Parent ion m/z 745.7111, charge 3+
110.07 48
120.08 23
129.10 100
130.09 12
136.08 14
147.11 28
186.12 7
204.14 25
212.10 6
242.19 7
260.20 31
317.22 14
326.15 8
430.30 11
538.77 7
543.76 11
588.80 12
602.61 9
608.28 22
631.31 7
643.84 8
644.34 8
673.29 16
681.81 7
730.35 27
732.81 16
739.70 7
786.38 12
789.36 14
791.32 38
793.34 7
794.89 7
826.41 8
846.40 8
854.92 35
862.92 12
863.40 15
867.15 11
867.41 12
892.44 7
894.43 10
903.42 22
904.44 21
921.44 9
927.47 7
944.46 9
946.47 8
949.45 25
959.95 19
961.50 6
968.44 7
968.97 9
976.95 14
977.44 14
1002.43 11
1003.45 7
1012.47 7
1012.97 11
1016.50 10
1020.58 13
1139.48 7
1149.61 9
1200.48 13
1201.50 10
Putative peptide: TREGNDLYHEFKEADILGK
Match probability: 99%
PTMs: none
Share of listed intensity explained: 49%
Bonds covered: 10 of 18
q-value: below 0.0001
From protein: ATP synthase subunit beta (atpD, A0A4P6I4U9)
Neutral mass: 2234.111 Da
Residues the ladder does not order: T1-D6, K12-D15
Explained peaks: 129.10: y(1)-H2O, 110.07: H immonium, 147.11: y(1), 949.45: b(8), 204.14: y(2), 120.08: F immonium, 608.28: b(10)++, 903.42: b(15)++, 959.95: b(16)++, 673.29: b(6), 136.08: Y immonium, 317.22: y(3), 1020.58: y(9), 786.38: b(7), 130.09: y(1)-NH3, 430.30: y(4), 543.76: b(9)++, 1016.50: b(17)++, 1149.61: y(10), 644.34: y(11)++ M+1, 643.84: y(11)++, 681.81: b(11)++, 739.70: prec-H2O+++, 186.12: y(2)-H2O

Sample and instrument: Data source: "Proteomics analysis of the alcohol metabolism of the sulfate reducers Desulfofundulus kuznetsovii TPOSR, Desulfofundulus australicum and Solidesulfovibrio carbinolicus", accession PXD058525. The sample: material: cells; genotype: wild type; treatment: electron donor: ethanol; dose: 20 mM; medium: sulfate basal medium with cobalt and vitamin B12; time: mid-exponential phase. Protein cleavage by trypsin. Data were collected with HCD fragmentation on Orbitrap Exploris 480.